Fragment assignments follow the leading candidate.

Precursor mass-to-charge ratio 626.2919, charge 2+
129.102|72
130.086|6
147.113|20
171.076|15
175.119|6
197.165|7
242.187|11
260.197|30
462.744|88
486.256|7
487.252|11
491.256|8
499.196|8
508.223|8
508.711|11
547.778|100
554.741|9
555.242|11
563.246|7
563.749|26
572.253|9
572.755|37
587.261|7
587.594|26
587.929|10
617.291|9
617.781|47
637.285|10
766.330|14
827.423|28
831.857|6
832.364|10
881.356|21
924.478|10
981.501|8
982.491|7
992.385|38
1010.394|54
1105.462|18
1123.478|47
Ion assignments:
y1-H2O: 129.10
y1-NH3: 130.09
y1: 147.11
b2: 242.19
y2: 260.20
b4: 486.26
precursor-H2O 2+: 617.29
precursor-NH3 2+: 617.78
y5: 637.29
y6: 766.33
y7: 881.36
b8: 992.39
y8: 1010.39
b9: 1105.46
y9: 1123.48
Peptide: KLEDEC[+58.0055]SELK [0.99]
PTMs: carboxymethylation on C6 | Formula: C51H86N12O22S | Monoisotopic mass: 1250.5700 Da | Matched intensity: 46% | Backbone bonds with an ion: 7 of 9 | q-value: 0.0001 | Observed mass: 1250.569 Da

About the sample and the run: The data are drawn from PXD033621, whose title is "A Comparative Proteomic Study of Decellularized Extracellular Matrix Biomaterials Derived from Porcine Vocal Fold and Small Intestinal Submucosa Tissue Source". Sample species: Sus scrofa. Experimental condition: material: vocal fold; treatment: decellularized. The protease here was trypsin. Note that the instrument was Orbitrap Fusion.